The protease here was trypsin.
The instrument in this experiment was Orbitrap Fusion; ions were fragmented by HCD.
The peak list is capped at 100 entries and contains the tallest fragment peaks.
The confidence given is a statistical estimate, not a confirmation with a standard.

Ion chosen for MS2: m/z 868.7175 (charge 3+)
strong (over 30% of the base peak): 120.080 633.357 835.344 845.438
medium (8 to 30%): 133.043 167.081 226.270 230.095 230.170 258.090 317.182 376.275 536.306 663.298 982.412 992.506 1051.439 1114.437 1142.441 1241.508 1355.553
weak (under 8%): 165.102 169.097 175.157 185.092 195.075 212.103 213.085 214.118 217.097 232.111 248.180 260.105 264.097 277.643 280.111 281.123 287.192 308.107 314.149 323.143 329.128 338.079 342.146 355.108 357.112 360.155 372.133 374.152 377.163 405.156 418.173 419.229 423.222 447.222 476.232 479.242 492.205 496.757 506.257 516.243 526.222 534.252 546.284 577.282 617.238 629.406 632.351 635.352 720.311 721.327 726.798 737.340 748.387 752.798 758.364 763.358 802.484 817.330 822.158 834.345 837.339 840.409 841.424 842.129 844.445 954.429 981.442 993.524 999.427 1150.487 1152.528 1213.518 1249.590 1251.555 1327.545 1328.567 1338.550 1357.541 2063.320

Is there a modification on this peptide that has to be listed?
Yes, it bears a TMT 6/10/11-plex tag on the N-terminus, carbamidomethylation on C2, carbamidomethylation on C8, carbamidomethylation on C12, carbamidomethylation on C17 and a TMT 6/10/11-plex tag on K18.

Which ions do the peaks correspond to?
- 120.080: immonium F
- 133.043: immonium C(cam)
- 185.092: PD-CO internal
- 212.103: NP internal
- 213.085: PD internal
- 214.118: VN internal
- 230.095: PC[+57.0215]-CO internal
- 230.170: cleaved tag
- 232.111: C[+57.0215]V-CO internal
- 258.090: PC[+57.0215] internal
- 260.105: C[+57.0215]V internal
- 280.111: FC[+57.0215]-CO internal
- 287.192: b1
- 308.107: FC[+57.0215] internal
- 317.182: y3 2+
- 360.155: FPD internal
- 372.133: NPC[+57.0215] internal
- 376.275: y1
- 405.156: PC[+57.0215]F internal
- 419.229: a2
- 423.222: y5 2+
- 447.222: b2
- 496.757: y6 2+
- 506.257: a3
- 516.243: b3-H2O
- 534.252: b3
- 536.306: y2
- 617.238: PC[+57.0215]FPD internal
- 633.357: y3
- 663.298: b4
- 720.311: b5
- 748.387: y4
- 817.330: b6-H2O
- 835.344: b6
- 845.438: y5
- 982.412: b7
- 992.506: y6
- 1142.441: b8
- 1152.528: y7
- 1213.518: a9
- 1241.508: b9
- 1249.590: y8
- 1355.553: b10

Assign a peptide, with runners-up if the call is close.
[+229.1629]-GC[+57.0215]SEGDFC[+57.0215]VNPC[+57.0215]FPDPC[+57.0215]K[+229.1629]
Certainty: 99%
Also possible: none in contention

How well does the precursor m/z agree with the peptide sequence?
From the calculated m/z, 868.7179, an error of -0.5 ppm follows.

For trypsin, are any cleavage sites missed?
The peptide contains none.

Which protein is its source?
Proton-coupled zinc antiporter SLC30A1 (SLC30A1, Q9Y6M5), residues 275 to 292.

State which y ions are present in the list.
y1, y2, y3, y4, y5, y6, y7 and y8.